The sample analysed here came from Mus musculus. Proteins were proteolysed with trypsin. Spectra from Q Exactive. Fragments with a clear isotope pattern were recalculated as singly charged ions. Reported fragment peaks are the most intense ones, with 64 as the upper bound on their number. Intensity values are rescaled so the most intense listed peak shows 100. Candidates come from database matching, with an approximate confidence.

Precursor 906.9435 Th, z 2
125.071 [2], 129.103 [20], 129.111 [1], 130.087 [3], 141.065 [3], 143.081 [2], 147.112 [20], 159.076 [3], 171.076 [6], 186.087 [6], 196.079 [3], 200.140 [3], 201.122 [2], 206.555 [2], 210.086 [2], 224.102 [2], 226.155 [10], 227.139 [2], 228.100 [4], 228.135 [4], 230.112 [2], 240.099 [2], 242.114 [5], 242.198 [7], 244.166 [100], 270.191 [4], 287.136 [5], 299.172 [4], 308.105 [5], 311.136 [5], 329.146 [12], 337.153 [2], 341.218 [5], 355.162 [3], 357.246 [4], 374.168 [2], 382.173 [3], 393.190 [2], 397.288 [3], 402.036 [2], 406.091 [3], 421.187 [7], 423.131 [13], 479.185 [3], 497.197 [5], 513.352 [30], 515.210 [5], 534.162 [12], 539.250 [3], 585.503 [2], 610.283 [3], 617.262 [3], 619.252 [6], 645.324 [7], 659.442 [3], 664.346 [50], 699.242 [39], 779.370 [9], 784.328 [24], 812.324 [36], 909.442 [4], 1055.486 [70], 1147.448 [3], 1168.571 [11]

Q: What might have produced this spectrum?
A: ASSTANLIFEDC[+47.9847]RIPK, probability 90%

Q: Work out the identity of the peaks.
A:
129.103 → y1-H2O
130.087 → y1-NH3
141.065 → b2-H2O
147.112 → y1
159.076 → b2
186.087 → internal AN
200.140 → internal NL-CO
226.155 → y2-H2O
227.139 → y2-NH3
228.100 → b3-H2O
228.135 → internal NL
242.198 → internal RI-CO
244.166 → y2
270.191 → internal RI
287.136 → internal TAN
299.172 → internal ANL
308.105 → internal C[+47.9847]R
329.146 → b4-H2O
341.218 → internal NLI
357.246 → y3
374.168 → internal STAN
421.187 → internal C[+47.9847]RI
423.131 → internal DC[+47.9847]R
513.352 → y4
515.210 → b6-NH3
645.324 → b7
664.346 → y5
779.370 → y6
1055.486 → y8
1168.571 → y9